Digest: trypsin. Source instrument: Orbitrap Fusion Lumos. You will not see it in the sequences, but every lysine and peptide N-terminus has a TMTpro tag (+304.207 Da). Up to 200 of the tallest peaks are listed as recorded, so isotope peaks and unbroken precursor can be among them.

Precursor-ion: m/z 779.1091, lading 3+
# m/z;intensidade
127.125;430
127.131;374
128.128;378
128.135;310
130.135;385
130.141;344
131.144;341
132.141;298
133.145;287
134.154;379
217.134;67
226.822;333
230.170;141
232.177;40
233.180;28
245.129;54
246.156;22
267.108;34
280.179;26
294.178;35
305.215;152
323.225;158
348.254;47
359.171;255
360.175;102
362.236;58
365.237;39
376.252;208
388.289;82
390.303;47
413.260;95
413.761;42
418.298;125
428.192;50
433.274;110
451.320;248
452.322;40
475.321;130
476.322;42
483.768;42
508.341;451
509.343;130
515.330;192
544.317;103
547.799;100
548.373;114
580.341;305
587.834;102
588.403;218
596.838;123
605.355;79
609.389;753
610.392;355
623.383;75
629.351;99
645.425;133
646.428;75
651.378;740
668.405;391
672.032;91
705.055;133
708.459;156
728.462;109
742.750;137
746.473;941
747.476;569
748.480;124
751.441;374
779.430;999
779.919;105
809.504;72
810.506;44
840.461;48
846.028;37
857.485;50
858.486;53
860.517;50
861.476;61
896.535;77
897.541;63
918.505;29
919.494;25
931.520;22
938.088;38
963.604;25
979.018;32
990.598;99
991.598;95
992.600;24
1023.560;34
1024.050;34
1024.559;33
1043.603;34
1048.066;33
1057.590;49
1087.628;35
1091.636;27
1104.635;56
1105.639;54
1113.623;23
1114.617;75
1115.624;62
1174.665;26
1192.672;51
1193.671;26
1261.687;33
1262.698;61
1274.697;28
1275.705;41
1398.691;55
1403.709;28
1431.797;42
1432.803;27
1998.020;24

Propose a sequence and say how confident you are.
- GLLGTPFNSTFSTVTGK [secure, 99%]

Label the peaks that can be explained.
451.320 -> y1; 508.341 -> y2; 609.389 -> y3; 708.459 -> y4; 809.504 -> y5; 896.535 -> y6; 1043.603 -> y7; 362.236 -> b1; 475.321 -> b2; 588.403 -> b3; 645.425 -> b4; 746.473 -> b5; 990.598 -> b7; 1104.635 -> b8; 728.462 -> b5-18; 1274.697 -> b10-18; 359.171 -> int. PFN; 305.215 -> tag ion; 127.125 -> reporter; 127.131 -> reporter; 128.128 -> reporter; 128.135 -> reporter; 130.135 -> reporter; 130.141 -> reporter; 131.144 -> reporter; 132.141 -> reporter; 133.145 -> reporter; 134.154 -> reporter; 360.175 -> int. PFN 13C; 452.322 -> y1 13C; 476.322 -> b2 13C; 509.343 -> y2 13C; 610.392 -> y3 13C; 646.428 -> b4 13C; 747.476 -> b5 13C; 748.480 -> b5 13C2; 810.506 -> y5 13C; 897.541 -> y6 13C; 991.598 -> b7 13C; 992.600 -> b7 13C2; 1105.639 -> b8 13C; 1275.705 -> b10-18 13C

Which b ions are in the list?
b1, b2, b3, b4, b5, b7 and b8.

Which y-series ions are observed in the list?
y1, y2, y3, y4, y5, y6 and y7.

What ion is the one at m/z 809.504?
Ion: y5. m/z: 809.504. Corresponds to the last 5 residues (TVTGK), charge 1+.

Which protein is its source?
ABC transporter substrate-binding protein (Bd1982, Q6MLM5), residues 249 to 265.